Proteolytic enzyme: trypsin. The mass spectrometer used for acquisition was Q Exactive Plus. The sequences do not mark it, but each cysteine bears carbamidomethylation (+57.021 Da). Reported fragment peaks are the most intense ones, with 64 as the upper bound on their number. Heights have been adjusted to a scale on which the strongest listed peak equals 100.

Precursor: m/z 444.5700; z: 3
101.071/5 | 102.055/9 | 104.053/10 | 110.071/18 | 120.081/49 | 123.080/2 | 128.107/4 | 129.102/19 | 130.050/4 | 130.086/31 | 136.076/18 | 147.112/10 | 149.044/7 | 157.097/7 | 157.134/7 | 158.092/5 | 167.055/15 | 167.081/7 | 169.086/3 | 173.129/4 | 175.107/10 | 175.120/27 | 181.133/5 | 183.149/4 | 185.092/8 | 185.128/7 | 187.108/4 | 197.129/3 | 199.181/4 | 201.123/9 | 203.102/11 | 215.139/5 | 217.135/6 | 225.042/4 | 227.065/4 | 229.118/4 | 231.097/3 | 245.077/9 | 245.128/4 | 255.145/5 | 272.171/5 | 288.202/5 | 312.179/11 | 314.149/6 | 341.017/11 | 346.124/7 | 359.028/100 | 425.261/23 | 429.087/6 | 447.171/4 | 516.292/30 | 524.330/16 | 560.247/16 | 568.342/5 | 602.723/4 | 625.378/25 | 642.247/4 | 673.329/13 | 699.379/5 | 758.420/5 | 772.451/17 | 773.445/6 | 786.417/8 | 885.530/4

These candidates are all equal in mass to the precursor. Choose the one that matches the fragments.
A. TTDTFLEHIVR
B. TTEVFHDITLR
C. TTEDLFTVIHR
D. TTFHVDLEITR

C, TTEDLFTVIHR. The b and y ion matches total 3 for A, 3 for B, 9 for C and 2 for D.

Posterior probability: 99%
Assigned peaks: immonium E at 102.055; immonium H at 110.071; immonium F at 120.081; y1-NH3 at 158.092; a2 at 175.107; y1 at 175.120; b2-H2O at 185.092; b2 at 203.102; y2 at 312.179; internal TED at 346.124; y3 at 425.261; b4 at 447.171; y4 at 524.330; y5 at 625.378; y6 at 772.451; y7 at 885.530